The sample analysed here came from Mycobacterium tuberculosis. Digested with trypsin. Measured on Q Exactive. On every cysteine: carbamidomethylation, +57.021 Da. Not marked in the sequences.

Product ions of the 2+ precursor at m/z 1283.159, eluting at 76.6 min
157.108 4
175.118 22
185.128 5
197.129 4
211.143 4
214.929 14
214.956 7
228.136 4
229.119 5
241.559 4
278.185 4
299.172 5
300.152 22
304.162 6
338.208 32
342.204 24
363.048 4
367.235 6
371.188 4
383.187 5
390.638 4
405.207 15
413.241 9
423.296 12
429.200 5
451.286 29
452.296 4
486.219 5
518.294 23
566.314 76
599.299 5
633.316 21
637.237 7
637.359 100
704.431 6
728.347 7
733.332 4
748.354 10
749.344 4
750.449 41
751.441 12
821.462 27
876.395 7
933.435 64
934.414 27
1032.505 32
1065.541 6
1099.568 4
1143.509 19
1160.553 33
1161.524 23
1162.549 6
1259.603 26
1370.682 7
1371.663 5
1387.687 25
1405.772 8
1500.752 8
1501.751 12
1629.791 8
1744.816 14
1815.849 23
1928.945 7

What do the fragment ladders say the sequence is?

Precursor: m/z 1283.159; charge: 2+; neutral mass: 2564.303 Da.

y fragments, read from the C-terminus, starting with one water and one proton (19.018):
y1 175.118: +156.100 = R
y2 304.162: +129.044 = E
y3 405.207: +101.045 = T
y4 518.294: +113.087 = L/I
y5 633.316: +115.022 = D
y6 748.354: +115.038 = D
y7 876.395: +128.041 = Q
y8 933.435: +57.040 = G
y9 1032.505: +99.070 = V
y10 1160.553: +128.048 = Q
y11 1259.603: +99.050 = V
y13 1500.752: +241.149 = a gap that could be L/I + Q
y14 1629.791: +129.039 = E
y15 1744.816: +115.025 = D
y16 1815.849: +71.033 = A
y17 1928.945: +113.096 = L/I
Step from the last y ion to MH+: 636.37 = an open gap

b series, reading in from the N-terminus, initial value a proton (1.007):
b(n) 338.208: +337.201 = an open gap
b(n) 451.286: +113.078 = L/I
b(n) 566.314: +115.028 = D
b(n) 637.359: +71.045 = A
b(n) 750.449: +113.090 = L/I
b(n) 1065.541: +315.092 = an open gap
b(n) 1405.772: +340.231 = an open gap

The steps fix [337.201]LDALADE[241.149]VQVGQDDLTER, where a mass stands for residues that they leave open. Leu and Ile weigh the same, so both are written L.

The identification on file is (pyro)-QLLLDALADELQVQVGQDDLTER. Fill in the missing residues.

(pyro)-QLL weighs 337.200, for the gap of 337.201.
LQ weighs 241.143, for the gap of 241.149.
Its calculated mass is 2564.297 Da, and the precursor gives 2564.303.

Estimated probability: 99%
Explained peaks: y1-H2O 157.108, y1 175.118, AL internal 185.128, a2 197.129, LD internal 229.119, LDA internal 300.152, y2 304.162, b3 338.208, ELQ internal 371.188, y3 405.207, LLDA internal 413.241, a4 423.296, b4 451.286, DELQ internal 486.219, y4 518.294, b5 566.314, y5 633.316, b6 637.359, y6 748.354, b7 750.449, b8 821.462, y7 876.395, y8 933.435, y9 1032.505, b10 1065.541, y10-NH3 1143.509, y10 1160.553, y11 1259.603, y12-NH3 1370.682, y12 1387.687, b13 1405.772, y13 1500.752, y13 isotope 1501.751, y14 1629.791, y15 1744.816, y16 1815.849, y17 1928.945